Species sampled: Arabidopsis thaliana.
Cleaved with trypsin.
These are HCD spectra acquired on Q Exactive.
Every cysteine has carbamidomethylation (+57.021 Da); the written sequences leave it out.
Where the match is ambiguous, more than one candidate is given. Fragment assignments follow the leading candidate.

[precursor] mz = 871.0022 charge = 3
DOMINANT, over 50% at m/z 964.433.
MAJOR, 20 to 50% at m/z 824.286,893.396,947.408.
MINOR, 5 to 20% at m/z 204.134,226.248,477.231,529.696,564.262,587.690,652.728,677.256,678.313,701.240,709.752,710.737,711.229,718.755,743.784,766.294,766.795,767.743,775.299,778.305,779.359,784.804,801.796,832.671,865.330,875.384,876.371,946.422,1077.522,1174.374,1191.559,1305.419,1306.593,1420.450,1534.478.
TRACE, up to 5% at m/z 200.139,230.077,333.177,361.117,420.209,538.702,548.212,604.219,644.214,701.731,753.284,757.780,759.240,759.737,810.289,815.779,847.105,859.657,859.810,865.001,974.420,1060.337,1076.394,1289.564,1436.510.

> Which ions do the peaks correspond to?
* 204.134 = y2 +GK
* 333.177 = y3 +E
* 420.209 = y4 +S
* 477.231 = y5 +G
* 564.262 = y6 +S
* 678.313 = y7 +N
* 779.359 = y8 +T
* 893.396 = y9 +N
* 964.433 = y10 +A
* 1077.522 = y11 +I
* 1191.559 = y12 +N
* 1306.593 = y13 +D
* 548.212 = b4
* 677.256 = b5 +E
* 778.305 = b6 +T
* 1060.337 = b8 +S(+79.97)D
* 1174.374 = b9 +N
* 587.690 = b9(2+)
* 1305.419 = b10 +M
* 1420.450 = b11 +D
* 1534.478 = b12 +N
* 767.743 = b12(2+)
* 824.286 = b13(2+) +I
* 859.810 = b14(2+) +A
* 875.384 = y9-H2O
* 876.371 = y9-NH3
* 946.422 = y10-H2O
* 947.408 = y10-NH3
* 1289.564 = y13-NH3
* 1076.394 = b9-H3PO4
* 538.702 = b9-H3PO4(2+)
* 604.219 = b10-H3PO4(2+)
* 644.214 = b10-H2O(2+)
* 1436.510 = b12-H3PO4
* 718.755 = b12-H3PO4(2+)
* 759.240 = b12-NH3(2+)
* 775.299 = b13-H3PO4(2+)
* 815.779 = b13-NH3(2+)
* 865.001 = prec-H2O(3+)
* 865.330 = prec-NH3(3+)
* 230.077 = int DN
* 361.117 = int DNM
* 759.737 = b12-NH3(2+) M+1

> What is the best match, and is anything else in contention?
1. M(+15.99)DREETS(+79.97)DNMDNIANTNSGSEGK (0.95)

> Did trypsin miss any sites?
1: after R3.